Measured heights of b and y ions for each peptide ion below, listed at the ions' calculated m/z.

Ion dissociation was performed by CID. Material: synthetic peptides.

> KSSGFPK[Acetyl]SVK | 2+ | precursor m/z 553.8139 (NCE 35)
- 216.134=40 b2
- 246.181=20 y2
- 333.213=50 y3
- 360.188=10 b4
- 387.711=10 b7++
- 431.227=10 b8++
- 480.761=20 b9++
- 489.766=40 y9++
- 503.319=30 y4
- 507.256=130 b5
- 600.372=380 y5
- 604.309=10 b6
- 747.440=70 y6
- 774.414=60 b7
- 804.461=150 y7
- 861.446=60 b8
- 891.493=410 y8
- 960.515=280 b9
- 978.525=999 y9

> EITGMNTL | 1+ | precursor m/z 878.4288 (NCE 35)
- 344.182=12 b3
- 347.193=59 y3
- 401.203=59 b4
- 478.233=36 y4
- 532.244=262 b5
- 535.254=119 y5
- 636.302=999 y6
- 646.286=285 b6
- 747.334=666 b7

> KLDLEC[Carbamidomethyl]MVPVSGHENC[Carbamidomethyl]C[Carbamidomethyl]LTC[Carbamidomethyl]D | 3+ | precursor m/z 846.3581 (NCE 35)
- 294.075=80 y2
- 395.123=130 y3
- 495.243=10 b8++
- 508.207=30 y4
- 543.770=10 b9++
- 599.340=20 b5
- 668.238=60 y5
- 676.737=20 y11++
- 733.860=40 b13++
- 759.371=20 b6
- 774.797=260 y13++
- 798.381=30 b14++
- 824.332=30 y14++
- 828.268=100 y6
- 855.403=20 b15++
- 890.411=40 b7
- 935.418=170 b16++
- 969.867=60 y16++
- 989.479=160 b8
- 1015.434=200 b17++
- 1071.976=999 b18++
- 1122.499=919 b19++
- 1185.601=10 b10
- 1202.515=20 b20++
- 1265.434=20 y10

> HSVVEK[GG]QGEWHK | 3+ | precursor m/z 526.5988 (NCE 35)
- 225.098=220 b2
- 284.172=110 y2
- 324.167=170 b3
- 328.661=50 y5++
- 392.690=40 y6++
- 397.711=200 b6++
- 423.235=509 b4
- 461.741=240 b7++
- 470.251=400 y3
- 490.251=170 b8++
- 513.759=509 y7++
- 552.278=519 b5
- 554.773=140 b9++
- 578.281=120 y8++
- 599.294=130 y4
- 627.815=190 y9++
- 647.812=90 b10++
- 656.315=799 y5
- 677.349=280 y10++
- 716.342=440 b11++
- 720.865=999 y11++
- 784.374=200 y6
- 794.416=90 b6
- 922.474=10 b7
- 1026.512=20 y7
- 1108.538=10 b9
- 1294.617=20 b10

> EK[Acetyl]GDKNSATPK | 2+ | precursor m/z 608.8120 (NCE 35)
- 244.166=50 y2
- 300.155=10 b2
- 459.238=20 y9++
- 535.759=20 b10++
- 544.291=70 y10++
- 600.299=999 b5
- 745.420=20 y7
- 917.469=40 y9
- 973.458=40 b9